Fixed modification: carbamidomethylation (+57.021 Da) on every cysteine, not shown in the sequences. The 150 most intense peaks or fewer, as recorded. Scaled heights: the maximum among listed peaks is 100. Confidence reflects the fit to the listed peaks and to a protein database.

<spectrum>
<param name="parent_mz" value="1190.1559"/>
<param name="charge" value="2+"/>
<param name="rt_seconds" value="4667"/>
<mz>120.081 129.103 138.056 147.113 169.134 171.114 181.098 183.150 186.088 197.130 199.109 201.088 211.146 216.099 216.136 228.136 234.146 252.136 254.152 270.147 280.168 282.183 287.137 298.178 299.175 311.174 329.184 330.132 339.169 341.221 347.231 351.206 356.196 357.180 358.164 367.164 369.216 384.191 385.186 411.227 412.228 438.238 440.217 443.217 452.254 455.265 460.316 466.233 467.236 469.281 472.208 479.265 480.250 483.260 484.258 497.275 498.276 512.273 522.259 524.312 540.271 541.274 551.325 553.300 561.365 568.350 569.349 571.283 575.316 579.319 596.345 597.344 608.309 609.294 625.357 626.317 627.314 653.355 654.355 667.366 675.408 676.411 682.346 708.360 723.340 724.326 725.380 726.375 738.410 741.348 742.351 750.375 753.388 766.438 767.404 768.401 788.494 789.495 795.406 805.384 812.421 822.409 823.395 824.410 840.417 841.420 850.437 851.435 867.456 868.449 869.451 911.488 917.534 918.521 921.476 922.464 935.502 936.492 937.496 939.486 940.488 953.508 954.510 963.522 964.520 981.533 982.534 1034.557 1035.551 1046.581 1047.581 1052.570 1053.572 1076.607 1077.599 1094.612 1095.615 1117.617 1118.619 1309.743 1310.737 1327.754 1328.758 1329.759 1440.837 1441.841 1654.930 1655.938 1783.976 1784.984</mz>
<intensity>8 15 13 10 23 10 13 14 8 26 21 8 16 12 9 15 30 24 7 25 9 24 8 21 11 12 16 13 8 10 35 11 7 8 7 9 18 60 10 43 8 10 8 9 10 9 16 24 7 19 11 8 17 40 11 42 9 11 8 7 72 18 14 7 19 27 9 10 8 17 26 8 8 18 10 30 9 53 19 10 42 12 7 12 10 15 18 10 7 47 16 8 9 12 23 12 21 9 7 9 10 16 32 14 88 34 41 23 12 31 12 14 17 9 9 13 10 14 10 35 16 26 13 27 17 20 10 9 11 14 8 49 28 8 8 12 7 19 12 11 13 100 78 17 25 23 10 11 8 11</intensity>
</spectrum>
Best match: VPTANLEDVLPLAEEINTILSK
Confidence in the match: confident
Mods: none
Error: +1.2 ppm
Explained intensity: 71%
Backbone bonds with an ion: 19 of 21
From protein: Vitamin D-binding protein (GC, A0A6J2DNB7)
What each peak is: 129.103 y1-H2O+, 147.113 y1+, 169.134 a2+, 171.114 internal PT-CO, 181.098 internal PT-H2O, 183.150 internal LP-CO, 186.088 internal AN, 197.130 b2+, 199.109 internal PT, 201.088 internal AE, 211.146 internal LP, 216.099 internal NT, 216.136 y2-H2O+, 228.136 internal NL, 234.146 y2+, 252.136 internal PTA-H2O, 270.147 internal PTA, 280.168 b3-H2O+, 282.183 internal PLA, 287.137 internal TAN, 298.178 b3+, 299.175 internal ANL, 311.174 internal INT-H2O, 329.184 internal INT, 330.132 internal AEE, 339.169 internal NLE-H2O, 341.221 a4+, 347.231 y3+, 351.206 b4-H2O+, 357.180 internal NLE, 358.164 internal LED, 369.216 b4+, 384.191 internal PTAN, 411.227 internal PLAE, 412.228 internal PLAE isotope, 443.217 internal LAEE, 455.265 a5+, 460.316 y4+, 466.233 b5-NH3+, 467.236 b5-NH3+ isotope, 472.208 internal NLED, 483.260 b5+, 497.275 internal PTANL, 498.276 internal PTANL isotope, 540.271 internal PLAEE, 541.274 internal PLAEE isotope, 561.365 y5+, 568.350 a6+, 569.349 a6+ isotope, 579.319 b6-NH3+, 596.345 b6+, 597.344 b6+ isotope, 626.317 internal PTANLE, 653.355 internal PLAEEI, 654.355 internal PLAEEI isotope, 675.408 y6+, 676.411 y6+ isotope, 708.360 b7-NH3+, 788.494 y7+, 789.495 y7+ isotope, 812.421 a8+, 822.409 b8-H2O+, 823.395 b8-NH3+, 840.417 b8+, 841.420 b8+ isotope, 911.488 a9+, 917.534 y8+, 921.476 b9-H2O+, 922.464 b9-NH3+, 939.486 b9+, 940.488 b9+ isotope, 1034.557 b10-H2O+, 1035.551 b10-NH3+, 1046.581 y9+, 1047.581 y9+ isotope, 1052.570 b10+, 1053.572 b10+ isotope, 1117.617 y10+, 1118.619 y10+ isotope, 1309.743 y12-H2O+, 1310.737 y12-NH3+, 1327.754 y12+, 1328.758 y12+ isotope, 1329.759 y12+ 2nd isotope, 1440.837 y13+, 1441.841 y13+ isotope, 1654.930 y15+, 1655.938 y15+ isotope, 1783.976 y16+, 1784.984 y16+ isotope

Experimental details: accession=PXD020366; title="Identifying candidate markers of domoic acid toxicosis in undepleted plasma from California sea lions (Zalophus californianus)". The origin of the sample is Zalophus californianus. Recorded for this sample: material: plasma, undepleted. Protein digestion was performed with trypsin. Spectra were acquired on Orbitrap Fusion Lumos.